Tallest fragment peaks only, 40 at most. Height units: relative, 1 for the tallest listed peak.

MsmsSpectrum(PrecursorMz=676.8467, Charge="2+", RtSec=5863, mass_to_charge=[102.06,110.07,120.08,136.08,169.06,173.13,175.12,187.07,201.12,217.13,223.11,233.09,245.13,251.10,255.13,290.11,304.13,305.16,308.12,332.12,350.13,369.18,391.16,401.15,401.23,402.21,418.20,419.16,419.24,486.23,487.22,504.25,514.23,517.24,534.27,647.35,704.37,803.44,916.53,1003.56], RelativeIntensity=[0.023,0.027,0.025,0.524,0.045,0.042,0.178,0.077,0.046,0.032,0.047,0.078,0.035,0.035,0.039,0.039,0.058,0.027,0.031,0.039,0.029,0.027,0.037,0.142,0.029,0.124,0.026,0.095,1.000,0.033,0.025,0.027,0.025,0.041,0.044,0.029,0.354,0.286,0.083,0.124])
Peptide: EGYSLVGIDPFR
Assignment confidence: 50%
Lower-ranked matches: EGYSLVGLDPFR 50%
Fragment matches, assuming the first: {"y1": 175.12, "y3": 419.24, "y4": 534.27, "y5": 647.35, "y6": 704.37, "y7": 803.44, "y8": 916.53, "y9": 1003.56, "b2": 187.07, "b3": 350.13, "y2-NH3": 305.16, "y3-H2O": 401.23, "y3-NH3": 402.21, "y4-NH3": 517.24, "b2-H2O": 169.06, "b3-H2O": 332.12, "b4-H2O": 419.16, "a1": 102.06, "SL-CO internal": 173.13, "SL internal": 201.12, "PF-CO internal": 217.13, "YS-CO internal": 223.11, "YS-H2O internal": 233.09, "PF internal": 245.13, "YS internal": 251.10, "GYS-H2O internal": 290.11, "GYS internal": 308.12, "Imm-F": 120.08, "Imm-Y": 136.08}

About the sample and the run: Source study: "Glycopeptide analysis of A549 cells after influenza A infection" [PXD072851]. Sample conditions: organism: Homo sapiens; influenza A virus; strain: A549; material: cells; fraction: F13. The proteins had been digested by trypsin. The method of fragmentation was HCD.